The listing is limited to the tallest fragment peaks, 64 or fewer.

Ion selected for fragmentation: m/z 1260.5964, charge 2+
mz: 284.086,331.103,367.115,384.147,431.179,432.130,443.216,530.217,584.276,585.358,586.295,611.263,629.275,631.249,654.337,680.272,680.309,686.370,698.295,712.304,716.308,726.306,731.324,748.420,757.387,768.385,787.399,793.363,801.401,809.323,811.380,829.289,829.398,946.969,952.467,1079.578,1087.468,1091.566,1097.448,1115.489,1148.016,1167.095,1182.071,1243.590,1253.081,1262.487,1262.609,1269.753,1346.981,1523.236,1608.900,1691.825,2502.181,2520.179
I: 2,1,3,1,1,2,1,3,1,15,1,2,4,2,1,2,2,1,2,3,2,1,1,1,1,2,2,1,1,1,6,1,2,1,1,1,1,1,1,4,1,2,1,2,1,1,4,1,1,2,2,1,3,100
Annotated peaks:
585.358	y5
748.420	y6
1691.825	y15
530.217	b5
629.275	b6
716.308	b7
829.398	b8
1115.489	b11
284.086	b3-H2O
611.263	b6-H2O
698.295	b7-H2O
811.380	b8-H2O
801.401	a8
2520.179	p
443.216	int. DEVV
Assignment: EGDEVVSIN[Deamidated]GNPC[Carbamidomethyl]ADLTYPEVIK
Confidence: more likely than not
Other possibilities: EGDEVVSINGN[Deamidated]PC[Carbamidomethyl]ADLTYPEVIK [less likely]
The site of the modification is ambiguous.
Source protein: Synaptopodin-2 (Synpo2, Q91YE8); Protein positions: 49-71

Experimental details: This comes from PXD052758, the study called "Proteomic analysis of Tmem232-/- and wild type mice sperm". Organism of origin: Mus musculus. Conditions of this sample: material: sperm from caudal epididymis; time: 8 weeks old; multiplexed genotypes: Tmem232 knockout and wild type. Protease: trypsin. Instrument used: timsTOF Pro. The software merged each recognised isotope cluster into one peak at charge 1.